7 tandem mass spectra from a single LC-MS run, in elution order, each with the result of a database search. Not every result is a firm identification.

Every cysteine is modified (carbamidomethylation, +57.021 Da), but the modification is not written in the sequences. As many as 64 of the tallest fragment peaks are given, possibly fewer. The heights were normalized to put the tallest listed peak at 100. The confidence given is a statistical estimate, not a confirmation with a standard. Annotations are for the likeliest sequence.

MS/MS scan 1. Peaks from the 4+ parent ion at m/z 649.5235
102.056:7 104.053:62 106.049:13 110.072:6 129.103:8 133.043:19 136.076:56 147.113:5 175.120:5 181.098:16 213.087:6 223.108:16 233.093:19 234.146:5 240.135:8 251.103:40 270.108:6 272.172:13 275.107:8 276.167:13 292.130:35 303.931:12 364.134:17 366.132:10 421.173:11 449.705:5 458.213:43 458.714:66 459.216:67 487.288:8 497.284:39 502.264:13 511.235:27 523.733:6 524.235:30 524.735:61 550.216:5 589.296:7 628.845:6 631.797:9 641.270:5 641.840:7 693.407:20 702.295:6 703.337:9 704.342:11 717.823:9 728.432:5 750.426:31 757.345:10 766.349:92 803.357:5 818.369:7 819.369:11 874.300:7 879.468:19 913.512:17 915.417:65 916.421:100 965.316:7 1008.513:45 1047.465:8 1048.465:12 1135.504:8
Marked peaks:
y_1 +K 147.113
y_10++ 631.797
y_12++ +GD 717.823
y_13++ +P 766.349
y_13+++ 511.235
b_9 965.316
y_1-H2O 129.103
y_13-H2O++ 757.345
imm(E) 102.056
imm(H) 110.072
imm(C(cam)) 133.043
Proposed peptide: GGCSENAECVPGDLGTHHCICHK
ID confidence: 0.85
Other candidates: something else, 0.15
Likely interfering peptide: YSMPDNSPETR, 2+, precursor 648.78. Ions: y_1 175.120, b_2 251.103, y_2 276.167, y_4 502.264, y_5 589.296, y_6 703.337, y_7 818.369, y_8 915.417

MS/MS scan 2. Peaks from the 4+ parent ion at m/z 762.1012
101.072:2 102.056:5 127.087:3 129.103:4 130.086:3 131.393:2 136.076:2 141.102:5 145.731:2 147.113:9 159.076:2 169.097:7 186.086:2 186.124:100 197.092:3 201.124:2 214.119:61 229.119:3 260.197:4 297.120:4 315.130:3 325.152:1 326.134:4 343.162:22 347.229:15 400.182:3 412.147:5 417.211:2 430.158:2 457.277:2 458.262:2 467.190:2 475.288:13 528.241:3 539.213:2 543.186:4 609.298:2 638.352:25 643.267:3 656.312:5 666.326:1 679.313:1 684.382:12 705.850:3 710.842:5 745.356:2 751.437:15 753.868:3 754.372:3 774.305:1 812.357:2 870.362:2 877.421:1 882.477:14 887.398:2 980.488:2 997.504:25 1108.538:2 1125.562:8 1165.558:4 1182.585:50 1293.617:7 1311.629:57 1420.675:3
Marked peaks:
y_1 +K 147.113
y_5 609.298
y_13++ 754.372
y_22+++ 877.421
b_2 +SA 159.076
b_6 666.326
b_17+++ 679.313
y_1-H2O 129.103
y_1-NH3 130.086
b_6-NH3++ 325.152
imm(Q) 101.072
imm(E) 102.056
imm(Y) 136.076
Proposed peptide: SAEQHLISMCEDHDRILLAGCPSYDK
ID confidence: 0.90
Likely interfering peptide: NVEGQDMLYQSLK, 2+, precursor 762.87. Ions: b_2 214.119, y_2 260.197, b_3 343.162, y_3 347.229, b_4 400.182, y_4 475.288, b_5 528.241, y_5 638.352, b_6 643.267, y_6 751.437, b_7 774.305, y_7 882.477, b_8 887.398, y_8 997.504, y_9 1125.562, y_10 1182.585, y_11 1311.629

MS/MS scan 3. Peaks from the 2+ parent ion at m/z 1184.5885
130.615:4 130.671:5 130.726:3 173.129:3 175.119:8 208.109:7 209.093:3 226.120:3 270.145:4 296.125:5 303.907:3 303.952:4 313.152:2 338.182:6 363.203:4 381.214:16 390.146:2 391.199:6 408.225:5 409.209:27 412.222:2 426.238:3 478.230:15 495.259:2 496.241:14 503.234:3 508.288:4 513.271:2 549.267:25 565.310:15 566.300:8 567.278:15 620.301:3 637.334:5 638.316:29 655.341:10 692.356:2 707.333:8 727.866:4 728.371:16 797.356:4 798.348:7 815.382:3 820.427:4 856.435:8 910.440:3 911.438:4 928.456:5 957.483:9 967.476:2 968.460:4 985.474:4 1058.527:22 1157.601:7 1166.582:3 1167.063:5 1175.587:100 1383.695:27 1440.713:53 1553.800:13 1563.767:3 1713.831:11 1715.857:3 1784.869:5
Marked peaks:
y_1 +R 175.119
y_2 +Y 338.182
y_4 +GL 508.288
y_5 +G 565.310
y_6 +Y 728.371
y_7 +Q 856.435
y_8 +T 957.483
y_9 +T 1058.527
y_10 +V 1157.601
y_12 +PE 1383.695
y_12++ 692.356
y_13 +G 1440.713
y_14 +L 1553.800
y_15 +C 1713.831
y_16 +A 1784.869
b_2 +QP 226.120
b_3 +S 313.152
b_4 +L 426.238
b_5 +S 513.271
b_7 +AA 655.341
b_8 +C 815.382
b_9 +L 928.456
b_10 +G 985.474
b_2-H2O 208.109
b_2-NH3 209.093
b_3-NH3 296.125
b_4-H2O 408.225
b_4-NH3 409.209
b_5-H2O 495.259
b_5-NH3 496.241
b_6-H2O 566.300
b_6-NH3 567.278
b_7-H2O 637.334
b_7-NH3 638.316
b_8-H2O 797.356
b_8-NH3 798.348
b_9-H2O 910.440
b_9-NH3 911.438
b_10-H2O 967.476
b_10-NH3 968.460
parent-H2O++ 1175.587
internal-SAAC 390.146
internal-YGGL 391.199
Proposed peptide: QPSLSAACLGPEVTTQYGGLYR
ID confidence: 0.99

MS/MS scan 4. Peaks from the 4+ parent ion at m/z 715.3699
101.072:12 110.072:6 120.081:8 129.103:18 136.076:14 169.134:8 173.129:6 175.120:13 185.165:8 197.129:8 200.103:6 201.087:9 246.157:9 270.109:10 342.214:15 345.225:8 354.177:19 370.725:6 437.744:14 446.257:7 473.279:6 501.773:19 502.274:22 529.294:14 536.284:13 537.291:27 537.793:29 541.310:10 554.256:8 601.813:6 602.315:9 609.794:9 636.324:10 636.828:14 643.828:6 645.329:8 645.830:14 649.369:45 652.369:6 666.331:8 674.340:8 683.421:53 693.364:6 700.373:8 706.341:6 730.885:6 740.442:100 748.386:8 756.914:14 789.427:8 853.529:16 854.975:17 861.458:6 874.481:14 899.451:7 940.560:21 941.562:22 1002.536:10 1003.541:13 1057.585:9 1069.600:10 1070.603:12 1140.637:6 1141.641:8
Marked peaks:
y_1 +R 175.120
y_6 748.386
y_7 +L 861.458
y_9 +PV 1057.585
y_9++ 529.294
y_11++ +ND 643.828
y_12++ +L 700.373
y_13++ +L 756.914
y_15++ +PV 854.975
imm(Q) 101.072
imm(Y) 136.076
Proposed peptide: YKEWVDQNSPVLLNDPVLCDVAKR
ID confidence: 0.90
Likely interfering peptide: GIHVEIPGAQAESLGPLQVAR, 3+, precursor 714.73. Ions: y_2 246.157, y_3 345.225, b_5 536.284, b_6 649.369, y_6 683.421, y_7 740.442, y_8 853.529, b_9 874.481, y_9 940.560, b_10 1002.536, y_10 1069.600, y_11 1140.637

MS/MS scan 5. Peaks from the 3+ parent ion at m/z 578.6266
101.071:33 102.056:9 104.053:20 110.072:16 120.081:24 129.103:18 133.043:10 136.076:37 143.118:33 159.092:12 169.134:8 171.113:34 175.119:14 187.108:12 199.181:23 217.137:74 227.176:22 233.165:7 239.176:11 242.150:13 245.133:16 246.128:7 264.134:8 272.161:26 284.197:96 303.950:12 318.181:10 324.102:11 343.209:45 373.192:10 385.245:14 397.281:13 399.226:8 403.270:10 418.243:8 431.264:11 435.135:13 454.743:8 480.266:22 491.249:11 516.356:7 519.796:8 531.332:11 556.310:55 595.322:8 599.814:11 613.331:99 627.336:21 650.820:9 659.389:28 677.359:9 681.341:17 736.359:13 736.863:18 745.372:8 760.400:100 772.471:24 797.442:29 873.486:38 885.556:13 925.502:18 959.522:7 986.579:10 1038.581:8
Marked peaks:
y_1 +R 175.119
y_3 +PA 343.209
y_4 +H 480.266
y_5 +F 627.336
y_7 +GL 797.442
y_7++ 399.226
y_8 +Q 925.502
y_9 +L 1038.581
y_9++ 519.796
y_10++ +C 599.814
y_11++ +Y 681.341
y_12++ +Q 745.372
b_2 +ML 245.133
b_3 +Q 373.192
y_8-NH3++ 454.743
y_12-NH3++ 736.863
a_2 217.137
internal-GLF 318.181
imm(Q) 101.071
imm(M) 104.053
imm(H) 110.072
imm(F) 120.081
imm(C(cam)) 133.043
imm(Y) 136.076
Proposed peptide: MLQYCLQGLFHPAR
ID confidence: 0.99
Likely interfering peptide: GILLFGPPGTGK, 2+, precursor 578.84. Ions: b_2 171.113, b_3 284.197, b_4 397.281, y_6 556.310, y_7 613.331, y_8 760.400, y_9 873.486

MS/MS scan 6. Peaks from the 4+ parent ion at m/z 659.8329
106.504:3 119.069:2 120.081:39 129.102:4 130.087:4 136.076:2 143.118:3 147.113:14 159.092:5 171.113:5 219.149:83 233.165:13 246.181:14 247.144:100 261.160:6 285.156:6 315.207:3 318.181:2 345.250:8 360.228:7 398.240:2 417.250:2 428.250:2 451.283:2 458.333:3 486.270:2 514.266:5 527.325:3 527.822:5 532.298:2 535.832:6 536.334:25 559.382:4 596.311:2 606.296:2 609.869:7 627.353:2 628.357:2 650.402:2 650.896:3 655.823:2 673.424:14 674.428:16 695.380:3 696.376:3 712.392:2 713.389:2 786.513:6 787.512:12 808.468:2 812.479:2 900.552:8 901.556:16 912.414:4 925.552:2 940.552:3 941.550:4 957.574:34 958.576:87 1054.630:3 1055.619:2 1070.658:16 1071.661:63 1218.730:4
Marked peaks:
y_7 912.414
y_9++ +WI 606.296
y_10++ +V 655.823
b_2 +GI 171.113
a_2 143.118
imm(F) 120.081
imm(W) 159.092
Proposed peptide: GIWHNDNKTFLVWINEEDHLR
ID confidence: 0.60
Other candidates: something else, 0.40
Likely interfering peptide: VFIGNLNTLVVK, 2+, precursor 658.90. Ions: y_1 147.113, y_2 246.181, b_2 247.144, y_3 345.250, b_3 360.228, b_4 417.250, y_4 458.333, y_5 559.382, y_6 673.424, y_7 786.513, y_8 900.552, y_9 957.574, y_10 1070.658

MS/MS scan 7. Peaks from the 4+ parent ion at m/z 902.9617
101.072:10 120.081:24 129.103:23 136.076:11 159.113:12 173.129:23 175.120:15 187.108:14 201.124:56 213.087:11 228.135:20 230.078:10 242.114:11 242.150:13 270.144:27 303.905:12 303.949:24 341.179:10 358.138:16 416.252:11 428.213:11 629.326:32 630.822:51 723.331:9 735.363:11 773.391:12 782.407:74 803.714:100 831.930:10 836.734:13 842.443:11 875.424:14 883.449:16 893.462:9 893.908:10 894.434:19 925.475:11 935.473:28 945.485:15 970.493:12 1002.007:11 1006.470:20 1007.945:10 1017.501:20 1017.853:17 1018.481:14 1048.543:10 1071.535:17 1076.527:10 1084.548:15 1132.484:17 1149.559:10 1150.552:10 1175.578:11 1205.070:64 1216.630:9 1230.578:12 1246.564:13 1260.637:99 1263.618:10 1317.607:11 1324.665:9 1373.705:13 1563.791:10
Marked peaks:
y_6 735.363
y_8 +SI 935.473
y_9 +I 1048.543
y_11 +PD 1260.637
y_11++ 630.822
y_12 +L 1373.705
y_24++ 1324.665
y_24+++ 883.449
y_28+++ 1017.501
b_2 +VS 187.108
y_1-H2O 129.103
b_3-H2O 270.144
b_4-H2O 341.179
b_5-H2O 428.213
a_2 159.113
internal-PSG 242.114
internal-NDQ 358.138
imm(Q) 101.072
Proposed peptide: VSTASLTSVDPSGHVIDLVNDQLPDISISEEDKK
ID confidence: 0.60
Other candidates: something else, 0.40

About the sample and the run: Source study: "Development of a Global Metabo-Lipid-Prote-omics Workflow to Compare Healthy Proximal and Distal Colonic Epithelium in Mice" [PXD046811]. Material from Mus musculus was analysed. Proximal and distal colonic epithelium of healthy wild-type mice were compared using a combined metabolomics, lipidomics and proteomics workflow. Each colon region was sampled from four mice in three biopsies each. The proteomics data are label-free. MTBE/MeOH/NH4Cl extraction; protein pellet lysed in urea, reduced, alkylated, trypsin digested, C18 desalted; nanoLC Q Exactive HF-X, DDA, positive mode. Enzyme: trypsin. The mass spectrometer used was Q Exactive HF-X, with HCD as the fragmentation method.